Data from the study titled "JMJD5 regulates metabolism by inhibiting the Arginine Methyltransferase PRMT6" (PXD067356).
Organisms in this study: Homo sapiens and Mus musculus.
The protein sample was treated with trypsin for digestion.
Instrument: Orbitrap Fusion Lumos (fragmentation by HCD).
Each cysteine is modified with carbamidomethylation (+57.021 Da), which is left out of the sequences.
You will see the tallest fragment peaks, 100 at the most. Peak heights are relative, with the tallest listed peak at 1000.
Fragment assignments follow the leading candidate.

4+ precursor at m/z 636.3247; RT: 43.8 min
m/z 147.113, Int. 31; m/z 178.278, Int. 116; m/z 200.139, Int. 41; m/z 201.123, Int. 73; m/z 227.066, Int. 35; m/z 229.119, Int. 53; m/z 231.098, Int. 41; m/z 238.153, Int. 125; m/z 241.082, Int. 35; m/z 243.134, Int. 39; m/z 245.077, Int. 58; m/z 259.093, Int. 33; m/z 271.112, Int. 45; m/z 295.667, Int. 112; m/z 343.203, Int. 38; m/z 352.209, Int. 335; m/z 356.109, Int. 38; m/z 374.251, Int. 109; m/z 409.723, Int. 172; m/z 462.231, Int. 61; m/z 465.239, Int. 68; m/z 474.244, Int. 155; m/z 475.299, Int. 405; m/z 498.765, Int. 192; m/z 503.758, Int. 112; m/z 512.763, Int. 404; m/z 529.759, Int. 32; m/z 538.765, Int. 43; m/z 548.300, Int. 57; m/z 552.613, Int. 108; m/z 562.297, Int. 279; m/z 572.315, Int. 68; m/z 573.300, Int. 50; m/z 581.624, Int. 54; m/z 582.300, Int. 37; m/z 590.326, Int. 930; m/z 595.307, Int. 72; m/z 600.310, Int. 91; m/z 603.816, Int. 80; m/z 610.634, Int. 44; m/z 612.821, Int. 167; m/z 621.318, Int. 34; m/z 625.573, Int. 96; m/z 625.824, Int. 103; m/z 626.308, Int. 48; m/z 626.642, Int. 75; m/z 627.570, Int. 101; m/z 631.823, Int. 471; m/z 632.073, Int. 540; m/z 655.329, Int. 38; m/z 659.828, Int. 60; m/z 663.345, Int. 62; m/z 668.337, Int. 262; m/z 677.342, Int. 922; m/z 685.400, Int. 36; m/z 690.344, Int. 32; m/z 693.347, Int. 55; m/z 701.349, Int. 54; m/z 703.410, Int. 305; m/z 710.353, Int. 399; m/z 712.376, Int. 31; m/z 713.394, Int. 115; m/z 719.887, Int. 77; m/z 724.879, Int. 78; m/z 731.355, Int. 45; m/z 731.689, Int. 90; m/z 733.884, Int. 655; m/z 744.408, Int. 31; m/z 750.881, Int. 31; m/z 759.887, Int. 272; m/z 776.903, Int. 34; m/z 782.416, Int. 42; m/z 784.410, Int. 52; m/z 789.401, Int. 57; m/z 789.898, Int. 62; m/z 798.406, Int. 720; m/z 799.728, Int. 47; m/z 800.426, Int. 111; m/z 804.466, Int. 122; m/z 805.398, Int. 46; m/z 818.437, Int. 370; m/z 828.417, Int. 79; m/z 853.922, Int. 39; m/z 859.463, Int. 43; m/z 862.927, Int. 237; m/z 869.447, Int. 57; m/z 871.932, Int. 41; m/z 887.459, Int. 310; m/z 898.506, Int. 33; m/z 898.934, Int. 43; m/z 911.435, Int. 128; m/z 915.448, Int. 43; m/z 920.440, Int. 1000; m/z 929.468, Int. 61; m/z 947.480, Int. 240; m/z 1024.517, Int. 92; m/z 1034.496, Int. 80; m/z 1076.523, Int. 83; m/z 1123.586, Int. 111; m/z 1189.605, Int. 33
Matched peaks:
ion	m/z
y1 +K	147.11
y3 +AR	374.25
y4 +T	475.30
y4++	238.15
y5 +D	590.33
y5++	295.67
y6 +L	703.41
y6++	352.21
y7 +D	818.44
y7++	409.72
y8 +E	947.48
y8++	474.24
y9 +E	1076.52
y9++	538.77
y10 +L	1189.61
y10++	595.31
y11++ +E	659.83
y12++ +T	710.35
y13++ +V	759.89
y14++ +H	828.42
y14+++	552.61
y15++ +S	871.93
y15+++	581.62
y16++ +S	915.45
y16+++	610.63
b5	600.31
b6 +L	713.39
b7 +S	800.43
b8 +S	887.46
b9 +H	1024.52
b9++	512.76
b10 +V	1123.59
b10++	562.30
b11++ +T	612.82
b12++ +E	677.34
b13++ +L	733.88
b14++ +E	798.41
b15++ +E	862.93
b16++ +D	920.44
b18++ +LD	1034.50
y5-H2O	572.32
y5-NH3	573.30
y6-H2O	685.40
y6-H2O++	343.20
y8-H2O	929.47
y8-H2O++	465.24
y9-H2O++	529.76
y12-H2O++	701.35
y13-H2O++	750.88
b5-H2O	582.30
b7-H2O	782.42
b8-H2O	869.45
b9-H2O++	503.76
b11-H2O++	603.82
b12-H2O++	668.34
b13-H2O++	724.88
b14-H2O++	789.40
b14-NH3++	789.90
b15-H2O++	853.92
b16-H2O++	911.44
a8	859.46
precursor-H2O++++	631.82
precursor-NH3++++	632.07
int(SL)	201.12
int(ED-H2O)	227.07
int(DL)	229.12
int(TE)	231.10
int(EE-H2O)	241.08
int(EL)	243.13
int(ED)	245.08
int(EE)	259.09
Sequence: [Carbamyl]-ERLASLSSHVTELEEDLDTARK
Confidence in the match: 0.45
Other possibilities: -
Neutral mass: 2541.270 Da